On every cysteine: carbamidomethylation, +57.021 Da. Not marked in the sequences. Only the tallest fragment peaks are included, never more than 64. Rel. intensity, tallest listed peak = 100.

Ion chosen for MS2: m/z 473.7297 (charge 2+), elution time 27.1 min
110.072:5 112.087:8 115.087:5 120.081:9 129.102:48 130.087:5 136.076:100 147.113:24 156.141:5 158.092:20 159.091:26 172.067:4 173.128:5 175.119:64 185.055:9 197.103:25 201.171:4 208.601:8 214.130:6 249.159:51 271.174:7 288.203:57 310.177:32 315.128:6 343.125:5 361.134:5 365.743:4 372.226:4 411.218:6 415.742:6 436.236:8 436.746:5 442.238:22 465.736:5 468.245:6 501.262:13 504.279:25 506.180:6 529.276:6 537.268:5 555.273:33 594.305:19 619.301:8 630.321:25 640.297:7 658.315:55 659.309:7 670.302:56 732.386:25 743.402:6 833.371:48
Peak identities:
147.113  y1 +K
310.177  y2 +Y
411.218  y3 +T
468.245  y4 +G
555.273  y5 +S
670.302  y6 +D
833.371  y7 +Y
129.102  y1-H2O
130.087  y1-NH3
537.268  y5-H2O
249.159  a2
361.134  int DSGT
136.076  Y immonium
Ranking:
  IYDSGTYK [99%]
Error: +0.5 ppm
Explained intensity: 44%
Bonds covered: 7 of 7
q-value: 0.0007
Neutral mass: 945.445 Da
Apparently also in the isolation window: GRLDSELR, charge 2, m/z 473.26; its peaks: y1 175.119, b2 214.130, y2 288.203, b4 442.238, y4 504.279, b5 529.276, y5 619.301, b6 658.315, y6 732.386

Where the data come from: This sample is of Homo sapiens origin. The study asks whether proteolytic degradation of podocyte cytoskeletal proteins in kidneys donated after brain death relates to post-transplant graft dysfunction. Pooled donor kidney biopsies from suboptimal and good outcome groups were separated by SDS-PAGE, and gel lanes were cut into slices for protein topography and migration analysis (PROTOMAP). Each pool was run in two aliquot lanes. Recorded for this sample: run type: fraction series; material: kidney cortex biopsy, pooled; fraction: gel slice 07. Digestion: trypsin. Measured on Q Exactive HF.